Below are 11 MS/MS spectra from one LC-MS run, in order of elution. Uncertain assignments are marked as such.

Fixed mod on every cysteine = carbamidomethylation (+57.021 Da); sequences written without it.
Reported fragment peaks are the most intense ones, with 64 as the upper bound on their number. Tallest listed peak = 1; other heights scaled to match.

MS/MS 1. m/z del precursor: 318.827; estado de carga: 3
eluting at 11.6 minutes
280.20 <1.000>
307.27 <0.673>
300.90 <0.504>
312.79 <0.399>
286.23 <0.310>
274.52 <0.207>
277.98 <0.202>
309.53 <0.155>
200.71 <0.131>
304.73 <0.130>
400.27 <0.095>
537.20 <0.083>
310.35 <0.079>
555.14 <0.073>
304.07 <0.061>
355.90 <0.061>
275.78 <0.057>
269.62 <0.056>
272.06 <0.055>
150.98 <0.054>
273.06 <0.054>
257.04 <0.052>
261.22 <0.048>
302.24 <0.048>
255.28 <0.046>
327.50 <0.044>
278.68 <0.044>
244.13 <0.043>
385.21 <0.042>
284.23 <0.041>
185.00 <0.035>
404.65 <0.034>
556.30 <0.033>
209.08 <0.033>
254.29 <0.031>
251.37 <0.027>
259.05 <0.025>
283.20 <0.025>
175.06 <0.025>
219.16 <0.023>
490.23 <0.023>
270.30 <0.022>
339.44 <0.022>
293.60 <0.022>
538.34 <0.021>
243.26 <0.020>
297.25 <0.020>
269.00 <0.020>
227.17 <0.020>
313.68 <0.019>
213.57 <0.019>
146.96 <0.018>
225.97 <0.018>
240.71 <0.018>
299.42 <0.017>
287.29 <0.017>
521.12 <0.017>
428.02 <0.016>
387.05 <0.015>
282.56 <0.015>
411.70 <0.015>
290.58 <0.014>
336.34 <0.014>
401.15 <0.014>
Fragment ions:
y2 +PK 244.13
y3 +G 300.90
y4 +V 400.27
y4++ 200.71
b5 555.14
b5-H2O 537.20
b7-H3PO4++ 307.27
p-H3PO4+++ 286.23
p-H2O+++ 312.79
y4 isotope 401.15
b5-H2O isotope 538.34
Candidate peptides:
1. KS[Phospho]SATVGPK (0.55)
2. KSS[Phospho]ATVGPK (0.40)

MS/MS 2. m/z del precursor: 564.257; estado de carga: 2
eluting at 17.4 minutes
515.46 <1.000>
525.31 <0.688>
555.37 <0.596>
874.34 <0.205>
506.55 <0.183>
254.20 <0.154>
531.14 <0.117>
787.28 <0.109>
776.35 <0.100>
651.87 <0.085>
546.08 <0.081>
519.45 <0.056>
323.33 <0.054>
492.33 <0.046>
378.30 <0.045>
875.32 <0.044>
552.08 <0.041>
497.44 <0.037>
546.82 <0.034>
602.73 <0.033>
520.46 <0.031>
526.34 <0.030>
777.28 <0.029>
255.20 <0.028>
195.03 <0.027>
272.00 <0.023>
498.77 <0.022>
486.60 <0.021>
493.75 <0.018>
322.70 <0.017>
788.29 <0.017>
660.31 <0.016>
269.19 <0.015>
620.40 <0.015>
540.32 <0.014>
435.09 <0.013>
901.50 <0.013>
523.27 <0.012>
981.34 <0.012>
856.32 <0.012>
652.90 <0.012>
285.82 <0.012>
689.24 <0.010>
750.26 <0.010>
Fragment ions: no ion series assigned
Candidate peptides: no reliable match

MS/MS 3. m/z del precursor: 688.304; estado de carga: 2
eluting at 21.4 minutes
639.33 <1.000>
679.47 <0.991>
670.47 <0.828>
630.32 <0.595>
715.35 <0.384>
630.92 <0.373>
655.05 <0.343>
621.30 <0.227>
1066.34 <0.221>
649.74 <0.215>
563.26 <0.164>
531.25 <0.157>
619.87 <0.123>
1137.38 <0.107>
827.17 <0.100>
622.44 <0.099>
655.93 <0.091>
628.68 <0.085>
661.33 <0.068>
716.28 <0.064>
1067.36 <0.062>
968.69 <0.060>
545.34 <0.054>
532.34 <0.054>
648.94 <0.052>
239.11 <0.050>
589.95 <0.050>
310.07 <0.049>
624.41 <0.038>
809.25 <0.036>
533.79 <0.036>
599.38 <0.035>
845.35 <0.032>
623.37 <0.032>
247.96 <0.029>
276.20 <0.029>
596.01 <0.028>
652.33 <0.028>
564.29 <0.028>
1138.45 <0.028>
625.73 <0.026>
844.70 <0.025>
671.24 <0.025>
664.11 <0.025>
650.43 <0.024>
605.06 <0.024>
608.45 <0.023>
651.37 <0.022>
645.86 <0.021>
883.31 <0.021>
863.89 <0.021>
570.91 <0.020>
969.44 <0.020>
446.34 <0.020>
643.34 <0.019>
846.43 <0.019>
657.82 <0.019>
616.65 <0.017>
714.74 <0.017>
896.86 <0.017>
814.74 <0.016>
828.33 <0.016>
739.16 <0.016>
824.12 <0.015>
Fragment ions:
y2 +RT 276.20
y5 +PGT 531.25
y7 +PS 715.35
y10 +PSS[Phospho] 1066.34
y10++ 533.79
y11 +A 1137.38
y12++ +T 619.87
b2 +HT 239.11
b3 +A 310.07
b6 +PSS[Phospho] 661.33
b8 +PS 845.35
b12++ 628.68
y12-H3PO4++ 570.91
b6-H3PO4 563.26
b8-H2O 827.17
p-H3PO4++ 639.33
p-H2O++ 679.47
y5 isotope 532.34
b6-H3PO4 isotope 564.29
y7 isotope 716.28
b8-H2O isotope 828.33
b8 isotope 846.43
y10 isotope 1067.36
y11 isotope 1138.45
Candidate peptides:
1. HTAPSS[Phospho]PSPGTRT (0.85)
2. HTAPS[Phospho]SPSPGTRT (0.10)
Mods: phosphorylation on S6 | Chemical formula: C53H87N18O23P | Theoretical neutral mass: 1374.5929 Da

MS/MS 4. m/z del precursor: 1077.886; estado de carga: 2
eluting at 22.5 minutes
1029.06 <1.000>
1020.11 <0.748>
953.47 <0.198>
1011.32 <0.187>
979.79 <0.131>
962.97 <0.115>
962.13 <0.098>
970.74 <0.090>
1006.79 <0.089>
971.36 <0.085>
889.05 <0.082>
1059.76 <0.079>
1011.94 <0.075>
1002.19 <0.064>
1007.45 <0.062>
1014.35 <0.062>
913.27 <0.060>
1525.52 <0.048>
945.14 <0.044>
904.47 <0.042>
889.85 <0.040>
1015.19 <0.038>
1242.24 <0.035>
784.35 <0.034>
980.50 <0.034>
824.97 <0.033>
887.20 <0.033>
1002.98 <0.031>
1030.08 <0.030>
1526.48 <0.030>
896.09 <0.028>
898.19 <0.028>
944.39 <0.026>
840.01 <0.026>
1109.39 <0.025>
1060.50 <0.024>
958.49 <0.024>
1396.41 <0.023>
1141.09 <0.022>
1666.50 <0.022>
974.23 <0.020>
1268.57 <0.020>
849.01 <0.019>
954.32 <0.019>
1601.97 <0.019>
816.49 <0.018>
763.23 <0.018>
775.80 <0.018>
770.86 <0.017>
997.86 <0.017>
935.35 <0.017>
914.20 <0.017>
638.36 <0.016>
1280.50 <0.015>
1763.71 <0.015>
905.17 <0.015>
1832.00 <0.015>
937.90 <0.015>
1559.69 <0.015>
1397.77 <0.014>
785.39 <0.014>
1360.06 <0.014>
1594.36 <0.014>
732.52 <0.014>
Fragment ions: no ion series assigned
Candidate peptides: no peptide assigned

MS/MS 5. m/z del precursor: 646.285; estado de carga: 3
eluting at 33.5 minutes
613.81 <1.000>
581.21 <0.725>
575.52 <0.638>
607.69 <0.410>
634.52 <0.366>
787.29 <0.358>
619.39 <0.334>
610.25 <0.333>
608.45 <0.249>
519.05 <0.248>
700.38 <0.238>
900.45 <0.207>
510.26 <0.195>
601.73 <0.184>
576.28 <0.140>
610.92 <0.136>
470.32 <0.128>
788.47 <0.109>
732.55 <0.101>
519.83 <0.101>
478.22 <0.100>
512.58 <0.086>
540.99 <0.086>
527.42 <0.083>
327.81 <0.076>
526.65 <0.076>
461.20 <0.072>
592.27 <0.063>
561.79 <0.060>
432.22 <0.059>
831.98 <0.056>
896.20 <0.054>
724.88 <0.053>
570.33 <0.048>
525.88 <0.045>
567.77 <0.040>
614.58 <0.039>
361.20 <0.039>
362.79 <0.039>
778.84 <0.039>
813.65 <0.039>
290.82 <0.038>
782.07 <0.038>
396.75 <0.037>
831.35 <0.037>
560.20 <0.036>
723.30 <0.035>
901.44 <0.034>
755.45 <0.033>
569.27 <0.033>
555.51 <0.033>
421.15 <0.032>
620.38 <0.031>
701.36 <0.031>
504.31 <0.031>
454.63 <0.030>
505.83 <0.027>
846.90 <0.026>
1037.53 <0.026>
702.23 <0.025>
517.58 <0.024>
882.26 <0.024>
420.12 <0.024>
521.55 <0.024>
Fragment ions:
y6 700.38
y7 +S 787.29
y8 +L 900.45
b8++ 519.05
b9++ +L 575.52
b10++ +S 619.39
b12++ +PE 732.55
b14++ +VV 831.35
b8-H3PO4++ 470.32
b8-H2O++ 510.26
b9-H3PO4++ 526.65
b10-H3PO4++ 570.33
b10-H2O++ 610.25
b15-H3PO4++ 846.90
p-H3PO4+++ 613.81
y6 isotope 701.36
y7 isotope 788.47
y8 isotope 901.44
Candidate peptides:
1. S[Phospho]SRRSS[Phospho]SELSPEVVEK (0.15)
2. S[Phospho]SRRS[Phospho]SSELSPEVVEK (0.10)
3. SS[Phospho]RRSS[Phospho]SELSPEVVEK (0.10)
4. S[Phospho]S[Phospho]RRSSSELSPEVVEK (0.10)

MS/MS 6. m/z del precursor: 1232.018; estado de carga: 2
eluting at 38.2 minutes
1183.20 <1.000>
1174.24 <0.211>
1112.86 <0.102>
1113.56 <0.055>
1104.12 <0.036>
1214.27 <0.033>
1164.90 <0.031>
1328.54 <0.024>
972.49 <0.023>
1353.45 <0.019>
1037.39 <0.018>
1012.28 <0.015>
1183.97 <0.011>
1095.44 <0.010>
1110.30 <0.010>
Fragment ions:
y9 1037.39
y19++ 972.49
y22++ +PAL 1112.86
y22-H2O++ 1104.12
b11-H3PO4 1012.28
b15-H3PO4 1328.54
p-H3PO4++ 1183.20
Candidate peptides:
1. AS[Phospho]PALGSGHHDGSGDSLEMSSLDR (0.55)

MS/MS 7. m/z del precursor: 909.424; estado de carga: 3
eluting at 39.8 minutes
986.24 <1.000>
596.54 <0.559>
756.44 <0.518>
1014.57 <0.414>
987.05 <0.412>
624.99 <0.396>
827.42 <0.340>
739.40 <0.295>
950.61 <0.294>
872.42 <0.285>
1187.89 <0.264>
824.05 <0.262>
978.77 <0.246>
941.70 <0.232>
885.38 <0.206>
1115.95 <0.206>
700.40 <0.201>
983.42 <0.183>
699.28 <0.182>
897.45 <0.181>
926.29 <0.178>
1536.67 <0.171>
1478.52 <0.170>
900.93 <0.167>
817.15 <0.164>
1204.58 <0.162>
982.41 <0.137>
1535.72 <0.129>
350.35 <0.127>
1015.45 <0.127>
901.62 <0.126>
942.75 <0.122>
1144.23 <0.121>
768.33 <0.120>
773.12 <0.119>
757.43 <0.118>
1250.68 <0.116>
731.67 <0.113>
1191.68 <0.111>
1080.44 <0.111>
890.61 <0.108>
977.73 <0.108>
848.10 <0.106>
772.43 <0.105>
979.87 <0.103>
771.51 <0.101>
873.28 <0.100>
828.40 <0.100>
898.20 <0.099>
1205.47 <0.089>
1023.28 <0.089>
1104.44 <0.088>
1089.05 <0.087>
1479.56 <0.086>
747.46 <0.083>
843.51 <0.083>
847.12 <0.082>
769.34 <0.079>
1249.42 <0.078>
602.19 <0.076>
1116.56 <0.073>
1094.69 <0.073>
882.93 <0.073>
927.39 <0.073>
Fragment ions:
y6 602.19
y7 +P 699.28
y7++ 350.35
y8 +G 756.44
y9 +A 827.42
y12 +PGL 1094.69
y13 +P 1191.68
y13++ 596.54
y14++ +G 624.99
y18++ 824.05
y20++ +GP 900.93
y24++ 1115.95
y25+++ +S 773.12
y26++ +G 1187.89
b10 926.29
b11 +G 983.42
b12 +P 1080.44
b16 1478.52
b17 +G 1535.72
b17++ 768.33
b18++ +P 817.15
b21++ +PGL 950.61
b22++ +A 986.24
b23++ +G 1014.57
b27++ 1204.58
y19++ or y29+++ 872.42
y8 isotope 757.43
y9 isotope 828.40
b10 isotope 927.39
b16 isotope 1479.56
Candidate peptides:
1. [Gln->pyro-Glu]-QGPSGSSGERGPPGPM[Oxidation]GPPGLAGPPGESGR (0.70)
2. [Gln->pyro-Glu]-QGPSGSSGERGPP[Oxidation]GPMGPPGLAGPPGESGR (0.15)

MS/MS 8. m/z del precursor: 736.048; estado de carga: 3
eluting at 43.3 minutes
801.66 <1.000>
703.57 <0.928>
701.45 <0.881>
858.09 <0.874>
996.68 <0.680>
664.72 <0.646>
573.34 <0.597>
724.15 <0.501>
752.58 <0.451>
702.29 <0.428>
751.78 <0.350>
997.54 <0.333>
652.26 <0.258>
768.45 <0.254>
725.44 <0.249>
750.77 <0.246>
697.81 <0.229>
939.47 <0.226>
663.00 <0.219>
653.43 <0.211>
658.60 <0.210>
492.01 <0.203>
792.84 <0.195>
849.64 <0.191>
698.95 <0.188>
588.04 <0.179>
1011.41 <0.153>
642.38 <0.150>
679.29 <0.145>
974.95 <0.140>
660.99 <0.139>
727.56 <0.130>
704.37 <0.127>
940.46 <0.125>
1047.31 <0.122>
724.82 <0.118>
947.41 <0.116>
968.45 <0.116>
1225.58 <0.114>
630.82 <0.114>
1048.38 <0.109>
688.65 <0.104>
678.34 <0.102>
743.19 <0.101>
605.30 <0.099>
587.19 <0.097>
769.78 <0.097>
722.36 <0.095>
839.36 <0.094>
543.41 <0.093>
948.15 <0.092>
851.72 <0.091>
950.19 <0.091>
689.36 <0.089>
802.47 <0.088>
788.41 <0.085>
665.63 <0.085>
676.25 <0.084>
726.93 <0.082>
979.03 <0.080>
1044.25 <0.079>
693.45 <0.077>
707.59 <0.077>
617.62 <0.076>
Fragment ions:
y5 573.34
y8 +LDS[Phospho] 968.45
y10++ +HK 617.62
y12++ +PA 701.45
y14++ +TV 801.66
y15++ +L 858.09
y16++ +Y 939.47
y17++ +N 996.68
y17+++ 664.72
y18++ +T 1047.31
b5 605.30
y6-H3PO4 642.38
y6-H2O 722.36
y14-H3PO4++ 752.58
b6-NH3 689.36
b7-NH3 788.41
b14-H3PO4++ 768.45
b18+++ or a6 678.34
p-H3PO4+++ 703.57
Candidate peptides:
1. ITNYLTVPAHKLDS[Phospho]PTLSR (0.99)
Mods: phosphorylation on S14 | Chemical formula: C95H157N26O32P | Theoretical neutral mass: 2205.1195 Da

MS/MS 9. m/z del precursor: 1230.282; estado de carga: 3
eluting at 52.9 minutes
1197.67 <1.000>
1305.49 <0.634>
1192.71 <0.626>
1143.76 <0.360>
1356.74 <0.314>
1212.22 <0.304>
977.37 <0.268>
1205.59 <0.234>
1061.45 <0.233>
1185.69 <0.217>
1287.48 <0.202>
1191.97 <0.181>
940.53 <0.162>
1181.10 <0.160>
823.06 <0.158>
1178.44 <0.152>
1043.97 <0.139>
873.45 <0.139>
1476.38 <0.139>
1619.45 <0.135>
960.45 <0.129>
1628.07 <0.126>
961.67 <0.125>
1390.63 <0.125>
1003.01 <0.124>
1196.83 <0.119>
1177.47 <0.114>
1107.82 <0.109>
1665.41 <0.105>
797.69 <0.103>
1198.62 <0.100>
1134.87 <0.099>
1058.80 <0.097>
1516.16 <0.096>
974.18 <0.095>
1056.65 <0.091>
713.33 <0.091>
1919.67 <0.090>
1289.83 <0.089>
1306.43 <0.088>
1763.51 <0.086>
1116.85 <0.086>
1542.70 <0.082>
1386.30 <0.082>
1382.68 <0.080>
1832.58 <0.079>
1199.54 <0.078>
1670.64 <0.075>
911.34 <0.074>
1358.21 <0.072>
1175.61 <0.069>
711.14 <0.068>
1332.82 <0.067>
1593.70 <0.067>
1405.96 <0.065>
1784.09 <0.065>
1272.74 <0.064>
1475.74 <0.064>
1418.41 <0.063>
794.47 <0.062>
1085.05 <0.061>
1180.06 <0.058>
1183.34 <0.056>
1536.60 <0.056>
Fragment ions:
y8 873.45
y9 +T 974.18
y10 +S 1061.45
y12 +PF 1305.49
y13 +L 1418.41
y14 +G 1475.74
y25++ 1356.74
b8 977.37
b12++ 713.33
b19++ 1107.82
b24++ 1358.21
b29++ 1628.07
y12-H2O 1287.48
b8-NH3 960.45
b14-H2O 1593.70
b22-H3PO4++ 1191.97
b29-H2O++ 1619.45
b21-H3PO4++ or b31+++ 1143.76
b21++ or y32+++ 1192.71
p-H3PO4+++ 1197.67
y12 isotope 1306.43
Candidate peptides:
1. LKEQLNHNPSPS[Phospho]SVVFVQEGLPFSTPQVDSSIK (0.40)
2. LKEQLNHNPS[Phospho]PSSVVFVQEGLPFSTPQVDSSIK (0.35)
3. LKEQLNHNPSPSS[Phospho]VVFVQEGLPFSTPQVDSSIK (0.10)

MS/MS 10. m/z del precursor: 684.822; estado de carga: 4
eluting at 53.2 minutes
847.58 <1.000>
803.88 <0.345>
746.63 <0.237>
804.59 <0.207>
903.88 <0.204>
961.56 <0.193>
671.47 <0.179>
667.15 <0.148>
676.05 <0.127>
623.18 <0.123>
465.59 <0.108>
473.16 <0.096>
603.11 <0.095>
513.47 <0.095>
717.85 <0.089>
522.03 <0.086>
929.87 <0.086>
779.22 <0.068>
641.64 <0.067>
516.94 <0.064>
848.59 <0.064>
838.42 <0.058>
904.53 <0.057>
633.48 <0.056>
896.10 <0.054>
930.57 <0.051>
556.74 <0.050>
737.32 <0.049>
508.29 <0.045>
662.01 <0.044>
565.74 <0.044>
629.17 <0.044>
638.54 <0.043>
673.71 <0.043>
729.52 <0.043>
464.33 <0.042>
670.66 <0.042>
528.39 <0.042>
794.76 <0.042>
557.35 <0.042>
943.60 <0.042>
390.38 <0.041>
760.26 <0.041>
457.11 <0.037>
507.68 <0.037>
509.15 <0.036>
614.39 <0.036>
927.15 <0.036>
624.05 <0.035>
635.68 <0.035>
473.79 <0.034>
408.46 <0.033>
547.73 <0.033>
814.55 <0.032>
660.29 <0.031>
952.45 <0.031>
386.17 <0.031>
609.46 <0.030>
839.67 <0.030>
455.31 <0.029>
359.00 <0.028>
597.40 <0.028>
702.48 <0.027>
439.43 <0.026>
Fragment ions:
y12++ 717.85
y13++ +G 746.63
y14++ +D 803.88
y15++ +S 847.58
y16++ +L 903.88
y17++ +D 961.56
b8 929.87
b8++ 465.59
b9++ +L 522.03
b11++ +SD 623.18
b7-H3PO4++ 359.00
b9-H3PO4++ 473.16
y16+++ or b12-H3PO4++ 603.11
Candidate peptides:
1. ARS[Phospho]MDSSDLSDGAVTLQEYLELKK (0.45)
2. ARSMDS[Phospho]SDLSDGAVTLQEYLELKK (0.30)
3. ARSMDSS[Phospho]DLSDGAVTLQEYLELKK (0.15)

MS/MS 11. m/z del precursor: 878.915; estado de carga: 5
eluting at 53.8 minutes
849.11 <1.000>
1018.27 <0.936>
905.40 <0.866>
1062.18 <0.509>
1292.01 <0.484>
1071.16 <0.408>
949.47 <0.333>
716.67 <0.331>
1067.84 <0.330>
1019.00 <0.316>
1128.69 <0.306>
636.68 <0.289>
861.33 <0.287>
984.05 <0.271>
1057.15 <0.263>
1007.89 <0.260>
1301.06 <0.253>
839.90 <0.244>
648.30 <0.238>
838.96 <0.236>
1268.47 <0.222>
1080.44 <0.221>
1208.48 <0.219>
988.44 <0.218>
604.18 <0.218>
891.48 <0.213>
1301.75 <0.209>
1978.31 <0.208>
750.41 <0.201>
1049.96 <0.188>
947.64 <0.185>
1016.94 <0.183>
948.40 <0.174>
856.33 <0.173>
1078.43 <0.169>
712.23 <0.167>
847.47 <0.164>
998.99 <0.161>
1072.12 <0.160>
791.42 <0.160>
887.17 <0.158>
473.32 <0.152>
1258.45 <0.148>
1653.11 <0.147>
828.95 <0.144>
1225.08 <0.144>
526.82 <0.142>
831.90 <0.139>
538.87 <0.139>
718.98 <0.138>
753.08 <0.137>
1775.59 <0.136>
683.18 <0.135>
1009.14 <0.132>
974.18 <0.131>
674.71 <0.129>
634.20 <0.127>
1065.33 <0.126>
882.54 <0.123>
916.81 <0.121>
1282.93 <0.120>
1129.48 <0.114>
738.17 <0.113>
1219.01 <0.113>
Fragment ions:
y4 473.32
y5 +M 604.18
y7 +EK 861.33
y10 +S[Phospho]DD 1258.45
y18++ 1071.16
y19++ +D 1128.69
b14++ 791.42
b15++ +D 849.11
b16++ +L 905.40
b18++ +PE 1018.27
b19++ +V 1067.84
Candidate peptides:
1. FSEMMDHMGGDEDVDLPEVDGADDDS[Phospho]QDS[Phospho]DDEKMPDLE (0.90)
Mods: phosphorylation on S26 and phosphorylation on S29 | Chemical formula: C169H254N42O83P2S4 | Theoretical neutral mass: 4389.5304 Da

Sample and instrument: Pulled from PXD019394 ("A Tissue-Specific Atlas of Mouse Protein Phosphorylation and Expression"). Organism of origin: Mus musculus. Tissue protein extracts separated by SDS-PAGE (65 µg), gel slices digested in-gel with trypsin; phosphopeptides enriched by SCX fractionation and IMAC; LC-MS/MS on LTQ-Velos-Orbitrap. Sample conditions: run type: fraction series; material: testis; extract: phosphopeptides, SCX-IMAC enrichment; fraction: 11. Proteins were cut into peptides with trypsin. Fragmentation = CID. Fragments were measured at unit resolution, so match them within 0.5 m/z.